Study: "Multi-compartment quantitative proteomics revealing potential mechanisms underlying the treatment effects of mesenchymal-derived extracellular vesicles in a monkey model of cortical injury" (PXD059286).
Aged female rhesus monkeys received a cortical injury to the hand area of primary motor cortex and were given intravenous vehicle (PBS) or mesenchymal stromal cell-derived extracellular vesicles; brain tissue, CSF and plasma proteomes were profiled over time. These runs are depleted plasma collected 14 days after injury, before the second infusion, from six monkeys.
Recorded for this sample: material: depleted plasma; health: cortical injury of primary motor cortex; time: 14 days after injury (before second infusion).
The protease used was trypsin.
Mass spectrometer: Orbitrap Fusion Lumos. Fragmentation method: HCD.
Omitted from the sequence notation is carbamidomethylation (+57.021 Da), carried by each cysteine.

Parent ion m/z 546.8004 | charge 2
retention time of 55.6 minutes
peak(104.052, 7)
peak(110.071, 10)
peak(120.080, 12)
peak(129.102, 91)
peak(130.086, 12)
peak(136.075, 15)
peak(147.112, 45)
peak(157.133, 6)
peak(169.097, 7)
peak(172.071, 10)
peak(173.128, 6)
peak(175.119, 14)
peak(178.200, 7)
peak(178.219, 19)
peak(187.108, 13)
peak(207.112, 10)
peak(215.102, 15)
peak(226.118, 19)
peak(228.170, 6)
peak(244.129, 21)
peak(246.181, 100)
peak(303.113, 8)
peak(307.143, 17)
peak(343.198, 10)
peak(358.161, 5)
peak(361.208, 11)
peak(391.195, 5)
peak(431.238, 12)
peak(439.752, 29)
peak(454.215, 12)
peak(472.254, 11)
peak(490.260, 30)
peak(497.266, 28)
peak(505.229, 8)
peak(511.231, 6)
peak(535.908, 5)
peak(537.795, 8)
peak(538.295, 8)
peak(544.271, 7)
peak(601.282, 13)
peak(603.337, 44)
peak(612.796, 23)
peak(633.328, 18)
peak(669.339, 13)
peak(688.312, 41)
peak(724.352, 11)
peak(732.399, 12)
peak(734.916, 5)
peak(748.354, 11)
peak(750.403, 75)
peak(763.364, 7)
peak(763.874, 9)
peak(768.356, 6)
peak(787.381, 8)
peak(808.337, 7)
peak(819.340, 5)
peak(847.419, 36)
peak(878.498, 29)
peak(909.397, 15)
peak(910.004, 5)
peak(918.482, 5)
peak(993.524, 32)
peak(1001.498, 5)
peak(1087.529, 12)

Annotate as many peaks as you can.
- 147.112: y1 +K
- 246.181: y2 +V
- 361.208: y3 +D
- 603.337: y5 +LE
- 750.403: y6 +F
- 878.498: y7 +K
- 439.752: y7(2+)
- 993.524: y8 +D
- 497.266: y8(2+)
- 215.102: b2 +VD
- 343.198: b3 +K
- 490.260: b4 +F
- 732.399: b6 +LE
- 847.419: b7 +D
- 129.102: y1-18
- 130.086: y1-17
- 228.170: y2-18
- 431.238: y7-17(2+)
- 472.254: b4-18
- 187.108: a2
- 537.795: precursor-18(2+)
- 244.129: internal DK
- 358.161: internal LED
- 391.195: internal DKF
- 505.229: internal FLED
- 120.080: imm(F)
- 538.295: precursor-18(2+)+i

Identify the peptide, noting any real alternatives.
- VDKFLEDVK, almost certain, 99%

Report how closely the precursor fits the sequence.
We calculate m/z 546.8004, so the error is 0.0 ppm.

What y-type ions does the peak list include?
y1, y2, y3, y5, y6, y7 and y8.

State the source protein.
Alpha-1-antitrypsin (SERPINA1, F6U0C8), residues 191 to 199 (not unique: other genes encoding it, 1).